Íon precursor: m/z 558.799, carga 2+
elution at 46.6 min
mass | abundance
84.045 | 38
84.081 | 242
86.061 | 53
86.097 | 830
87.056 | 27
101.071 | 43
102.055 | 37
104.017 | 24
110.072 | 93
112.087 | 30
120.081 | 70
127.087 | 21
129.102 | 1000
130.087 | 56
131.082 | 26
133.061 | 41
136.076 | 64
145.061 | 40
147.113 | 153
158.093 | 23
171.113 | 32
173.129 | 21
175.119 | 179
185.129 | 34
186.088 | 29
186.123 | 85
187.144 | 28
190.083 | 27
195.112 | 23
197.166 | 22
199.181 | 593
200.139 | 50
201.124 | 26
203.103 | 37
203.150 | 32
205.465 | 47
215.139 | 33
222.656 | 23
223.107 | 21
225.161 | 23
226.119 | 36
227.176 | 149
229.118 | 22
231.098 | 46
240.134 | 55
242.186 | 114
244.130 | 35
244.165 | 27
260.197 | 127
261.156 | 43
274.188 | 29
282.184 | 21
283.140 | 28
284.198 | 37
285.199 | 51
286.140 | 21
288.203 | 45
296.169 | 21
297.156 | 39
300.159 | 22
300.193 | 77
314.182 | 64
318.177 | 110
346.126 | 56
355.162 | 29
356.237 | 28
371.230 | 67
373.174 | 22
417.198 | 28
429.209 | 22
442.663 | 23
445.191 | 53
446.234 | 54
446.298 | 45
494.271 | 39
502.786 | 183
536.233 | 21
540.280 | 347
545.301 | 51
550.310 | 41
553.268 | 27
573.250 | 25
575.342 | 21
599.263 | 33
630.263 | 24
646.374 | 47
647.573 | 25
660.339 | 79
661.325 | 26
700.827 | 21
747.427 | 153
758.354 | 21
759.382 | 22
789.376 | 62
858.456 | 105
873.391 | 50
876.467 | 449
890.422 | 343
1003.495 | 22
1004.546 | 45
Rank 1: LITEDVQGKN - 99%
Modifications: none
Formula: C47H81N13O18
Intensity explained: 37%
Backbone bonds with an ion: 9 of 9
Taxon: Homo sapiens
Measured neutral mass: 1115.583 Da
Specificity: one end was not made by the enzyme
Residues the ladder does not order: none
Labelled peaks: 86.097 [imm. L/I], 199.181 [a2], 890.422 [y8], 84.081 [imm. K-NH3], 227.176 [b2], 318.177 [y3], 660.339 [y6], 314.182 [int. QGK], 789.376 [y7], 346.126 [int. TED], 446.234 [y4], 445.191 [int. TEDV], 545.301 [y5], 873.391 [y8-NH3], 101.071 [imm. Q], 261.156 [y2], 133.061 [y1], 84.045 [imm. E-H2O], 102.055 [imm. E], 244.130 [y2-NH3], 87.056 [imm. N], 429.209 [y4-NH3], 1003.495 [y9]

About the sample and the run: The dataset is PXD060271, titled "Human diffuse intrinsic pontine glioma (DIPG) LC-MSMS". The specimen is from Homo sapiens. Digestion enzyme: trypsin. The fragmentation method was HCD, and the measurements were made on Q Exactive HF.